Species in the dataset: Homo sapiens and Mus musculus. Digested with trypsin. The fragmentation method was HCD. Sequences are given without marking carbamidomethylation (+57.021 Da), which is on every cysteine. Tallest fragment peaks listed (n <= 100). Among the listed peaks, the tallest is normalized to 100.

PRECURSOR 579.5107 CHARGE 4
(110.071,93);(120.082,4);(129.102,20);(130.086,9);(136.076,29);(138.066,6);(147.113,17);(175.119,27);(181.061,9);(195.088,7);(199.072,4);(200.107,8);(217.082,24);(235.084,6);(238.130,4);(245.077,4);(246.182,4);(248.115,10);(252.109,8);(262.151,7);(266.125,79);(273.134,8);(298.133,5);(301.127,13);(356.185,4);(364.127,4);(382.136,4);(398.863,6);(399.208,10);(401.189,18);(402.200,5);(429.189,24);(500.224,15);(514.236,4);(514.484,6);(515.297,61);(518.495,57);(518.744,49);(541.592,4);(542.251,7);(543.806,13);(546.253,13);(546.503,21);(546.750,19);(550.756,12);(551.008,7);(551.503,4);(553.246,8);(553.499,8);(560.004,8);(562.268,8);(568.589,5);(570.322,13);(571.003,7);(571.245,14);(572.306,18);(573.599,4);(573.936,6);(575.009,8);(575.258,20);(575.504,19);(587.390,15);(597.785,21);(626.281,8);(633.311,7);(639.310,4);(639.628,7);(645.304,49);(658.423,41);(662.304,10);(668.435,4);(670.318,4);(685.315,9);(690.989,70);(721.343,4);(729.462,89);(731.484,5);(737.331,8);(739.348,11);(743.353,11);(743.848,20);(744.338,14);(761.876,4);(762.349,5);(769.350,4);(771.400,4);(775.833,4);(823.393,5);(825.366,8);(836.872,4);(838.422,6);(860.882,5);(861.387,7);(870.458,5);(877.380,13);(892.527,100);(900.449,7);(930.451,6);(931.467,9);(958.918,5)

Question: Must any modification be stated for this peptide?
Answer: No modification to report.

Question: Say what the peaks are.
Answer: y1 +R 175.119; y2 +S 262.151; y3 +H 399.208; y3(2+) 200.107; y4 +Y 562.268; y5 +A 633.311; y6 +E 762.349; y9(2+) +FRE 597.785; y9(3+) 398.863; y10(2+) +E 662.304; y11(2+) +Y 743.848; y12(2+) +Y 825.366; y13(2+) +A 860.882; y15(3+) +GR 645.304; y16(3+) +H 690.989; y16(4+) 518.495; y17(4+) +E 550.756; b2 +DE 245.077; b3 +H 382.136; b5(2+) +GR 298.133; b14(2+) 877.380; b15(2+) +Y 958.918; y6-H2O 744.338; b3-H2O 364.127; a2 217.082; precursor-H2O(4+) 575.009; precursor-NH3(4+) 575.258; imm H 110.071; imm F 120.082; imm Y 136.076; y16(4+) isotope 518.744; y17(4+) isotope 551.008; precursor-NH3(4+) isotope 575.504; y13(2+) isotope 861.387

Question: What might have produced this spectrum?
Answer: DEHGRAYYEFREEAYHSR (high)